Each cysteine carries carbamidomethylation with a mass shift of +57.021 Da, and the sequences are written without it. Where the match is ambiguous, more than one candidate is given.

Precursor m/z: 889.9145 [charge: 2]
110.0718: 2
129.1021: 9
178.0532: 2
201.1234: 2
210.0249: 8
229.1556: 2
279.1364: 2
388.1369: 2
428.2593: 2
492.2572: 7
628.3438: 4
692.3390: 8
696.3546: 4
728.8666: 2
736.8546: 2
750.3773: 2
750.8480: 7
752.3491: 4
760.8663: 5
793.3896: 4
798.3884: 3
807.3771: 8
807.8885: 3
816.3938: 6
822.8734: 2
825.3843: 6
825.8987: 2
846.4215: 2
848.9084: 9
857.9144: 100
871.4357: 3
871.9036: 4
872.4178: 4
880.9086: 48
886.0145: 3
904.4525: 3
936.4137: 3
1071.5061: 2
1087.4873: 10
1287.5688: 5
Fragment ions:
| m/z | ion |
|---|---|
| 279.1364 | y2 +LM[Oxidation] |
| 492.2572 | y4 +GR |
| 692.3390 | y6 +AE |
| 807.3771 | y7 +D |
| 936.4137 | y8 +E |
| 696.3546 | y12^2 |
| 760.8663 | y13^2 +E |
| 825.3843 | y14^2 +E |
| 388.1369 | b3 +EEE |
| 1087.4873 | b9 |
| 1287.5688 | b11 +AE |
| 750.8480 | b13^2 +GR |
| 428.2593 | y4-CH4SO |
| 628.3438 | y6-CH4SO |
| 728.8666 | y13-CH4SO^2 |
| 752.3491 | y13-NH3^2 |
| 793.3896 | y14-CH4SO^2 |
| 816.3938 | y14-H2O^2 |
| 798.3884 | b14-H2O^2 |
| 857.9144 | prec-CH4SO^2 |
| 880.9086 | prec-H2O^2 |
| 201.1234 | int. LS |
Leading candidate: EEEVLSREDAEGRLM[Oxidation]
Est. probability: 99%
Next best: none in contention
PTMs: oxidation on M15
Calculated monoisotopic mass: 1777.8152 Da
Precursor error: -0.4 ppm
Cleavages seen: 8 of 14
Source protein: Neurofilament light polypeptide (NEFL, P07196)
Organism: Homo sapiens
Cleavage: one end was not made by the enzyme

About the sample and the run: The sample was prepared from Homo sapiens. The sample: material: prefrontal cortex, sarkosyl-insoluble filament extract; clinical group: FTLD-TDP type C; extract: sarkosyl-insoluble, chymotrypsin digest; fraction: 1. Protein digestion was performed with chymotrypsin. Acquired on Q Exactive Plus with HCD.